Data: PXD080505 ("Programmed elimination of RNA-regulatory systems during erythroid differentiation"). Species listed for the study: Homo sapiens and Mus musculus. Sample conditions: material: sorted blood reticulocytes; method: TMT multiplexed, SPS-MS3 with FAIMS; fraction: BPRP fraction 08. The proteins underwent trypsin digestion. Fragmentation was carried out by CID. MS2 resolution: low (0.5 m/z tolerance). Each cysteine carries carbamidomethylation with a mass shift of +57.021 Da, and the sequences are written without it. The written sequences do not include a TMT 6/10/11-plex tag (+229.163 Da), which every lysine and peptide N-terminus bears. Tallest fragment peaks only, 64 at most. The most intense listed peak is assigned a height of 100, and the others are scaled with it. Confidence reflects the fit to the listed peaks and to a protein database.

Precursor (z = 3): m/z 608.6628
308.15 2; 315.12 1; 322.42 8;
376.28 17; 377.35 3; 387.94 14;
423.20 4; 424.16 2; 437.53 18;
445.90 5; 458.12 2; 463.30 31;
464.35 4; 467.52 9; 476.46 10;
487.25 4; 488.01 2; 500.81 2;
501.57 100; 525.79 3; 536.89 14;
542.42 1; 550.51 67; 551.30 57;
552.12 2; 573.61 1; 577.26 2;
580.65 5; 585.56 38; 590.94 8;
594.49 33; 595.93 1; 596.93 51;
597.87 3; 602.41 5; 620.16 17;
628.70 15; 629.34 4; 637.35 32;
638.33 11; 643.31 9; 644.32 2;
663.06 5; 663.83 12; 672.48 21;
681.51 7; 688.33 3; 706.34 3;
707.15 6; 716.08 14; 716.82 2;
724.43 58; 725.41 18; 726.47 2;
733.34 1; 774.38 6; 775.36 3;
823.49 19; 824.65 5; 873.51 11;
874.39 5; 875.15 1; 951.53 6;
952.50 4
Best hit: EFHMVQVSSSSK
Chance of being right: 99%
PTMs: only the fixed ones
Chemical formula: C74[13C]8H132N18[15N]2O24S
Monoisotopic mass: 1822.9653 Da
Precursor mass error: +0.7 ppm
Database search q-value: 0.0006
Organism: Mus musculus
Order not fixed by the main ion series: E1-H3
Ion assignments: y(1) = 376.28; y(1) M+1 = 377.35; b(4)++ = 387.94; b(5)++ = 437.53; y(2) = 463.30; y(2) M+1 = 464.35; y(7)++ = 476.46; b(6)++ = 501.57; y(8)++ = 525.79; y(3) or b(7)++ = 550.51; b(8)-H2O++ = 585.56; b(8)++ = 594.49; y(4) = 637.35; y(4) M+1 = 638.33; b(3) = 643.31; b(3) M+1 = 644.32; b(10)-H2O++ = 672.48; b(10)++ = 681.51; b(11)-H2O++ = 716.08; y(5) = 724.43; y(5) M+1 = 725.41; b(4) = 774.38; b(4) M+1 = 775.36; y(6) = 823.49; y(6) M+1 = 824.65; b(5) = 873.51; b(5) M+1 = 874.39; y(7) = 951.53; y(7) M+1 = 952.50